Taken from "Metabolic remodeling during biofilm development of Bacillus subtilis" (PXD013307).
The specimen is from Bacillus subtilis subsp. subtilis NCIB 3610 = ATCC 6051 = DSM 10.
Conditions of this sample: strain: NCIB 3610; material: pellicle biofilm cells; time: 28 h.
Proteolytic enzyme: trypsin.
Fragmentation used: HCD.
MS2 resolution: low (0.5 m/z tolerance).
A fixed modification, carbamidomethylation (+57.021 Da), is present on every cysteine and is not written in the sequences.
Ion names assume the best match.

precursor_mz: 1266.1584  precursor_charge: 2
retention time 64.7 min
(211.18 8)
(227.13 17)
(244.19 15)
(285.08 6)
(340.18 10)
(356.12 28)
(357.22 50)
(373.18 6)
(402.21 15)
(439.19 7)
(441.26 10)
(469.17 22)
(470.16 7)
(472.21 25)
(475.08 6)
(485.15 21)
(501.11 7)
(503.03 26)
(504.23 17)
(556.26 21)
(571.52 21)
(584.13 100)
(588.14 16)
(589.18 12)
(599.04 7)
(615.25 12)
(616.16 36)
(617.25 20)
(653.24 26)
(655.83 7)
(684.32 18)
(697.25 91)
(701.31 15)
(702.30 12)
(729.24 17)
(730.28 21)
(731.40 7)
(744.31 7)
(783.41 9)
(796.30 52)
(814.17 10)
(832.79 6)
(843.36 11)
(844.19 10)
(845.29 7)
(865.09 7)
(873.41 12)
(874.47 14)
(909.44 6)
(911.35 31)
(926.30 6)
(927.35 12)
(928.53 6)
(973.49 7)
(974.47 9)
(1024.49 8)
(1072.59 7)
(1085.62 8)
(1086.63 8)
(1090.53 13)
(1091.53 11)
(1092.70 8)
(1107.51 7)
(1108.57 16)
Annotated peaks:
| m/z | ion |
|---|---|
| 402.21 | y3 +QVR |
| 501.11 | y4 +V |
| 615.25 | y5 +N |
| 744.31 | y6 +E |
| 873.41 | y7 +E |
| 1085.62 | y9 +LV |
| 211.18 | b2 +LP |
| 340.18 | b3 +E |
| 469.17 | b4 +E |
| 616.16 | b5 +F |
| 729.24 | b6 +L |
| 843.36 | b7 +N |
| 1107.51 | b9 +TY |
| 926.30 | b8-H2O |
| 927.35 | b8-NH3 |
| 1090.53 | b9-NH3 |
| 441.26 | a4 |
| 588.14 | a5 |
| 701.31 | a6 |
| 470.16 | b4 13C |
| 928.53 | b8-NH3 13C |
| 1091.53 | b9-NH3 13C |
Candidate peptides: {"LPEEFLNTYLPELVEENVQVR": "confident"}
Molecular formula: C115H179N27O37 | Calculated mass: 2530.2955 Da | Mass error: +2.7 ppm | Matched intensity: 25% | Cleavages seen: 13 of 20 | From protein: Isoprenyl transferase (uppS, O31751) | Measured neutral mass: 2530.302 Da | Residues whose order the peaks leave open: L1-P2, T8-Y9, L10-E12, L13-V14, Q19-R21